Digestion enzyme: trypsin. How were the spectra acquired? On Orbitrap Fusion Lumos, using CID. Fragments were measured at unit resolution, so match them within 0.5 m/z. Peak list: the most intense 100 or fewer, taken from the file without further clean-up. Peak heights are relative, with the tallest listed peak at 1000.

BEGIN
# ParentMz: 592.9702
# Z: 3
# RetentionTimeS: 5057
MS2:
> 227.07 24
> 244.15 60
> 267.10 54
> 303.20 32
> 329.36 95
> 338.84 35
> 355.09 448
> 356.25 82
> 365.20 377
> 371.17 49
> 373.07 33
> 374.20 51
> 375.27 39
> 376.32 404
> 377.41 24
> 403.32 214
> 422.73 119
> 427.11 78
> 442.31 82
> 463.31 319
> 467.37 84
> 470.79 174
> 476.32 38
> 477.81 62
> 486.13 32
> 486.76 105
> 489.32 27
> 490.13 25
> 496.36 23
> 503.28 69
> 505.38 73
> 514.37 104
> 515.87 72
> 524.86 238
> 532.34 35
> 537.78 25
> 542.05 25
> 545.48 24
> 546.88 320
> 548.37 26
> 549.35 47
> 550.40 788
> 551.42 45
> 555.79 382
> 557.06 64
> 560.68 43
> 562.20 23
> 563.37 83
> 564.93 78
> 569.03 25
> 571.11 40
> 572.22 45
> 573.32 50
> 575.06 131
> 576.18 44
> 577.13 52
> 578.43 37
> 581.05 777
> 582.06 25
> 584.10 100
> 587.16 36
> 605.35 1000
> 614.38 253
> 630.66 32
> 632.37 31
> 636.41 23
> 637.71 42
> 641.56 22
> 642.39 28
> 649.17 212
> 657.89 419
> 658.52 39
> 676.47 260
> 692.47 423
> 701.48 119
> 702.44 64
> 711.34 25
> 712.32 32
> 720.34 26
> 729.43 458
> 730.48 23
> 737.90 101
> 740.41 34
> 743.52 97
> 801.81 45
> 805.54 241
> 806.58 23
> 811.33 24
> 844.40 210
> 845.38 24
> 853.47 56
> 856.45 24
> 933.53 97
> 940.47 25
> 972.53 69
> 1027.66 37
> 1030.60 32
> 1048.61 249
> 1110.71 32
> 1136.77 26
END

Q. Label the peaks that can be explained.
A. y(2) 303.20; b(1) 329.36; y(6)++ 365.20; y(3) 374.20; b(5)++ 403.32; y(7)++ 422.73; b(6)++ 467.37; b(2) 476.32; y(8)++ 486.76; y(4) 503.28; b(7)++ 524.86; b(3) 563.37; y(5)-H2O 614.38; y(5) 632.37; b(4) 676.47; y(6) 729.43; y(6) isotope 730.48; b(11)++ 737.90; b(5) 805.54; b(5) isotope 806.58; y(7) 844.40; y(7) isotope 845.38; b(6) 933.53; y(8) 972.53; b(7)-H2O 1030.60; b(7) 1048.61

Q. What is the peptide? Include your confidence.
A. [+229.1629]-VFSLEQDPEEAQR
ID confidence: very high

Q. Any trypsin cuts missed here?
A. Zero.

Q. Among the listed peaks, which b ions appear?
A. b1, b2, b3, b4, b5, b6, b7 and b11.

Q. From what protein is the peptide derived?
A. PH domain leucine-rich repeat-containing protein phosphatase 2 (PHLPP2, Q6ZVD8), residues 917 to 929.

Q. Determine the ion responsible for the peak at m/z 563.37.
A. The peak at m/z 563.37 belongs to b(3), i.e. the first 3 residues (VFS), charge 1+.